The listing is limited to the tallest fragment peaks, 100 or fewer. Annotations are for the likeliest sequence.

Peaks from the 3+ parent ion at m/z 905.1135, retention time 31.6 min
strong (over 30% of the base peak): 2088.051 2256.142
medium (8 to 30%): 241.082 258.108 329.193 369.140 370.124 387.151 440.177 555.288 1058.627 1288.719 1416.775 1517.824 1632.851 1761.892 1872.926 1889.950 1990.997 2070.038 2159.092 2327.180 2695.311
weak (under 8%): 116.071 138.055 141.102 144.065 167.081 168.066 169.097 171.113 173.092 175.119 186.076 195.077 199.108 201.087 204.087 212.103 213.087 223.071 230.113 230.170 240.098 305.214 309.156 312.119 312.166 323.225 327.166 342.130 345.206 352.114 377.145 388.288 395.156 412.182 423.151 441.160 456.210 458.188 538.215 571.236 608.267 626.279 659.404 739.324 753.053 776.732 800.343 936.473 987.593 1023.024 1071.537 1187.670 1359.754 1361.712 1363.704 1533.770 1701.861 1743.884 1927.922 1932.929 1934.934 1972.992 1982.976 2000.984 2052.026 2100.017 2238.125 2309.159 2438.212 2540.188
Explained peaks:
m/z 141.102: internal AP-CO
m/z 169.097: internal AP
m/z 171.113: internal PT-CO
m/z 173.092: internal AT
m/z 175.119: y1
m/z 199.108: internal PT
m/z 201.087: internal EA
m/z 230.113: a2
m/z 240.098: b2-H2O
m/z 241.082: b2-NH3
m/z 258.108: b2
m/z 305.214: tag ion
m/z 309.156: internal PTQ-H2O
m/z 312.166: y3-NH3
m/z 327.166: internal PTQ
m/z 329.193: y3
m/z 369.140: b3-H2O
m/z 370.124: b3-NH3
m/z 387.151: b3
m/z 440.177: b4-H2O
m/z 441.160: b4-NH3
m/z 456.210: internal PTQE
m/z 458.188: b4
m/z 538.215: b5-NH3
m/z 555.288: y5
m/z 571.236: internal PTQED
m/z 608.267: b6-H2O
m/z 626.279: b6
m/z 659.404: internal K[TMTpro]PE
m/z 936.473: y15-H2O++
m/z 987.593: y6
m/z 1058.627: y7
m/z 1071.537: y18-NH3++
m/z 1187.670: y8
m/z 1288.719: y9
m/z 1359.754: y10
m/z 1416.775: y11
m/z 1517.824: y12
m/z 1632.851: y13
m/z 1743.884: y14-H2O
m/z 1761.892: y14
m/z 1872.926: y15-NH3
m/z 1889.950: y15
m/z 1972.992: y16-H2O
m/z 1990.997: y16
m/z 2070.038: y17-H2O
m/z 2088.051: y17
m/z 2159.092: y18
m/z 2256.142: y19
m/z 2309.159: y20-H2O
m/z 2327.180: y20
m/z 2438.212: y21-H2O
Candidates, best first:
1) QEEAPAPTQEDTGATEAK[TMTpro]PEPGR (prob. 0.99)
Modifications: a TMTpro tag on K18; Elemental formula: C107[13C]7H182N30[15N]2O44; Monoisotopic mass: 2712.3163 Da; Share of listed intensity explained: 81%; Cleavages seen: 19 of 22; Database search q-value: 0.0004; Order not shown by the fragments: Q1-E2, P19-E20, P21-G22

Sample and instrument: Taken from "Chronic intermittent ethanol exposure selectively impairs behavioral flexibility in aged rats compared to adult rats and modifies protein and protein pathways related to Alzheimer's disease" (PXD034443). Species: Rattus norvegicus. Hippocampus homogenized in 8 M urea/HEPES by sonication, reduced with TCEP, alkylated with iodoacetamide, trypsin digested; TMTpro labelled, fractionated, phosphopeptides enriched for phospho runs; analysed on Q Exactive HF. Experimental condition: material: hippocampus; time: young adult (8 weeks old at start); tmt mix: ethanol gavage and water gavage rats; fraction: 21. Digestion: trypsin. Mass spectrometer: Q Exactive HF.